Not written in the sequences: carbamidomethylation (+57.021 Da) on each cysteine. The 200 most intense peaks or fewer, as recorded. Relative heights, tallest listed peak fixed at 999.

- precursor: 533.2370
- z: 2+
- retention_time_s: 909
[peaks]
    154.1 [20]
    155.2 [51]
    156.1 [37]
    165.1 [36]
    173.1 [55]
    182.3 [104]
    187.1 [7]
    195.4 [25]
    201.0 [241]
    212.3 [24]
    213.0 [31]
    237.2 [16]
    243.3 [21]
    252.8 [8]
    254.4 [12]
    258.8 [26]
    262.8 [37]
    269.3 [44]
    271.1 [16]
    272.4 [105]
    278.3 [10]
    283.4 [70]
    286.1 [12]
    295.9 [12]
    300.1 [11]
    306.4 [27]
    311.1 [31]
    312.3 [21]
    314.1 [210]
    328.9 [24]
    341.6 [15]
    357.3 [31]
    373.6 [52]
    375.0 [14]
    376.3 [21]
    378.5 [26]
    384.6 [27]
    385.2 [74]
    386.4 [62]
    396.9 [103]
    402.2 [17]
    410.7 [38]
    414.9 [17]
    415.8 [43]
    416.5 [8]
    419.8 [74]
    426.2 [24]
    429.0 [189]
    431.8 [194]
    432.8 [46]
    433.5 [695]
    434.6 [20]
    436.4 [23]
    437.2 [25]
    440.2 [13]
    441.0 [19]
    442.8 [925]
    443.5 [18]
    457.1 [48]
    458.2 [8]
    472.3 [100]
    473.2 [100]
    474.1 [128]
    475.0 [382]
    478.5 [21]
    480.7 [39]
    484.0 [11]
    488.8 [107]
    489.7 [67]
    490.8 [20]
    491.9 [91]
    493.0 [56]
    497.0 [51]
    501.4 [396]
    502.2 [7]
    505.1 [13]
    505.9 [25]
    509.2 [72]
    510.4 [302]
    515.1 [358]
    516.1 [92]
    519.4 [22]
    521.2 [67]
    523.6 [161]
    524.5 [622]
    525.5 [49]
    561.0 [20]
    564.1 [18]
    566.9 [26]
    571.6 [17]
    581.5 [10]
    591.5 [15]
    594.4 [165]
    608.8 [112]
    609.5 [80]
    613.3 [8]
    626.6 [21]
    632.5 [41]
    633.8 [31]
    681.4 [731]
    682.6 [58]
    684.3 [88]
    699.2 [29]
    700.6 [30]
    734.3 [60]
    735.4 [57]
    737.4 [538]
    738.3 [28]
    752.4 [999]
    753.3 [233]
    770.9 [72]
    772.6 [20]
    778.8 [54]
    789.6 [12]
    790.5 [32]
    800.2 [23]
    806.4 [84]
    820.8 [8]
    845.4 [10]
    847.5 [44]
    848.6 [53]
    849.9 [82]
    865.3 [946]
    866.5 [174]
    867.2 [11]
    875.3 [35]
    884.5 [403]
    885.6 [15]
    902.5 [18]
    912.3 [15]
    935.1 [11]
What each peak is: 182.3 is y1+ +Y | 594.4 is y4+ +HQM(ox) | 681.4 is y5+ +S | 752.4 is y6+ +A | 865.3 is y7+ +I | 433.5 is y7++ | 201.0 is b2+ +AE | 314.1 is b3+ +I | 385.2 is b4+ +A | 472.3 is b5+ +S | 737.4 is b7+ +HQ | 884.5 is b8+ +M(ox) | 442.8 is b8++ | 311.1 is y2-H2O+ | 734.3 is y6-H2O+ | 847.5 is y7-H2O+ | 488.8 is y8-H2O++ | 173.1 is a2+ | 524.5 is prec-H2O++ | 682.6 is y5+ isotope | 738.3 is b7+ isotope | 753.3 is y6+ isotope | 885.6 is b8+ isotope
Assignment: AEIASHQM(ox)Y, 0.99
Formula: C45H68N12O16S | Theoretical neutral mass: 1064.4597 Da | Explained intensity: 56% | Protein match: Type II secretion system protein (FXB42_03750, A0A5D0WTF1) | Location: 104-112 | Neutral mass: 1064.459 Da | Cleavage: one end was not made by the enzyme

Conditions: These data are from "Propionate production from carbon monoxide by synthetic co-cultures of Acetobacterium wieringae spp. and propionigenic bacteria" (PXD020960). Species listed for the study: Acetobacterium wieringae and Anaerotignum neopropionicum DSM 3847. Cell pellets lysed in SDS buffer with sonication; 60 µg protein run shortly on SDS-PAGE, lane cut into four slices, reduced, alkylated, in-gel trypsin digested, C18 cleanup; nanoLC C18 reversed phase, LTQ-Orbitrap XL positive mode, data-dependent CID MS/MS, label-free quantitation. Conditions of this sample: strain: Acetobacterium wieringae strain JM + Anaerotignum neopropionicum DSM 3847; material: cell pellet; treatment: carbon monoxide with 20 mM acetate; medium: basal medium with 1 mM formate, 0.1 g/L yeast extract, 20 mM acetate, CO/N2/CO2 (50:30:20) headspace; time: day 15; extract: SDS lysate, in-gel trypsin digest; fraction: gel slice 4. Protease: trypsin. Precursors were fragmented using CID. Fragment m/z values are accurate only to about 0.5.